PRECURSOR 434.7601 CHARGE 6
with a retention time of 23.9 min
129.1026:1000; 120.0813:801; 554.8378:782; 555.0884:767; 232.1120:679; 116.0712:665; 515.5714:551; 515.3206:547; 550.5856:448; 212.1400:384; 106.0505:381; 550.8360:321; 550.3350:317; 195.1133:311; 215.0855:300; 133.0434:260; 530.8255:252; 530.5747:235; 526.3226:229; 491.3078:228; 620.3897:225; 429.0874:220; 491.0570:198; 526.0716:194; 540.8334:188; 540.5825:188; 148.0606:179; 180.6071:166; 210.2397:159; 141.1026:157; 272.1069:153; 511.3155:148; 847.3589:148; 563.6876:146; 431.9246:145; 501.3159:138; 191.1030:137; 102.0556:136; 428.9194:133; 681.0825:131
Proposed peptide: KC(+57.02)VGTGGVRPPVRPPVRPPVRPKP, weak, 60%
Assignments: {"116.0712": "y1+", "620.3897": "y11++", "563.6876": "y15+++", "272.1069": "b2-NH3+", "431.9246": "parent-NH3^6", "133.0434": "immonium C(cam)"}

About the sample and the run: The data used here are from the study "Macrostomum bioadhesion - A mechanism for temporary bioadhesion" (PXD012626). Sampled organism(s): Macrostomum lignano. Footprint, tail tissue or PNA pull-down proteins reduced (DTT), alkylated (iodoacetamide), digested with trypsin, chymotrypsin, V8, LysC or LysN, ZipTip C18 cleanup; nano-HPLC C18 column coupled to Q Exactive. Sample details: strain: DV1; material: tail tissue; extract: deglycosylated. Enzyme used for proteolysis: Lys-N. Recorded with HCD fragmentation (instrument: Q Exactive).